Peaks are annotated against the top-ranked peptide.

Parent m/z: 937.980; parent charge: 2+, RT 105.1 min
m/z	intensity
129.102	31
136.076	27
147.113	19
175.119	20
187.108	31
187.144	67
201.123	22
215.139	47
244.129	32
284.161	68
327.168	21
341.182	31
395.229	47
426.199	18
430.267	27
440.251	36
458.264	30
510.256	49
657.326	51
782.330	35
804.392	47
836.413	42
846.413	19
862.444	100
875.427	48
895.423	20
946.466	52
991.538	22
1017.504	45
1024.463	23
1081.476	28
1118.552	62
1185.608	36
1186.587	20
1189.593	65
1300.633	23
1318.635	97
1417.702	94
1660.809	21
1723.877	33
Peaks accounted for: [(129.10, "y1-H2O"), (147.11, "y1"), (187.14, "a2"), (201.12, "int. LS"), (215.14, "b2"), (244.13, "int. SGV"), (284.16, "b3-H2O"), (341.18, "b4-H2O"), (395.23, "y3"), (430.27, "a5"), (440.25, "b5-H2O"), (458.26, "b5"), (510.26, "y4"), (657.33, "y5"), (804.39, "y6"), (875.43, "y7"), (946.47, "y8"), (1017.50, "y9"), (1118.55, "y10"), (1189.59, "y11"), (1300.63, "y12-H2O"), (1318.64, "y12"), (1417.70, "y13"), (1660.81, "y16")]
Proposed peptide: TLSGVVEATAAAFFN(+0.98)TFK
Estimated probability: 0.99
Other possibilities: nothing close
Modified residues: deamidation on N15 | Intensity explained: 69% | Bonds covered: 13 of 17 | Precursor neutral mass: 1873.945 Da

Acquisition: The origin of the sample is Homo sapiens. Digestion was done with trypsin. Fragmentation type: HCD.